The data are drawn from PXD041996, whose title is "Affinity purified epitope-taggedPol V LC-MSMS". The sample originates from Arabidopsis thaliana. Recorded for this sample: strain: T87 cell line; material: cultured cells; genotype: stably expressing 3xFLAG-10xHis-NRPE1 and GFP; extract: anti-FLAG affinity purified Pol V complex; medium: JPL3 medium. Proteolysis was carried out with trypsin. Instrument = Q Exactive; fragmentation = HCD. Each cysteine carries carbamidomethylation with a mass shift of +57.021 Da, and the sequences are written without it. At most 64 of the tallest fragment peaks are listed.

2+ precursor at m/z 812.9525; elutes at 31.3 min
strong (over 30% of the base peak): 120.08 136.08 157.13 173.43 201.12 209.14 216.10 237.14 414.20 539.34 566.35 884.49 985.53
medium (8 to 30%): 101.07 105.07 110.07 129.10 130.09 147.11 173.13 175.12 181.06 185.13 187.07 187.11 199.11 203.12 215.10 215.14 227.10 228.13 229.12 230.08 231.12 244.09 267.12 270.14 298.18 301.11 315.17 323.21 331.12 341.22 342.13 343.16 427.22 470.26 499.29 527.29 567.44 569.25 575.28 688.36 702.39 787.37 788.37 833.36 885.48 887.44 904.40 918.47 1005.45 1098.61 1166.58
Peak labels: 101.07 -> Imm-Q, 129.10 -> y1-H2O+, 130.09 -> y1-NH3+, 147.11 -> y1+, 157.13 -> a2+, 185.13 -> b2+, 228.13 -> int. GGL, 230.08 -> int. DGG, 298.18 -> int. TPV, 301.11 -> int. NAD, 315.17 -> y3-H2O+, 341.22 -> int. VLQ, 343.16 -> int. IDGG, 414.20 -> b5+, 499.29 -> a6+, 527.29 -> b6+, 575.28 -> y5+, 688.36 -> y6+, 884.49 -> y8+, 985.53 -> y9+, 1098.61 -> y10+
Match: AIDGGLITPVLQNADK
Match confidence: firm
Other candidates: none in contention
Modifications: none
Molecular formula: C71H121N19O24
Theoretical neutral mass: 1623.8832 Da
Backbone bonds with an ion: 8 of 15
Neutral mass: 1623.890 Da
Order taken from the database: A1-I2, D3-G5, P9-V10, Q12-D15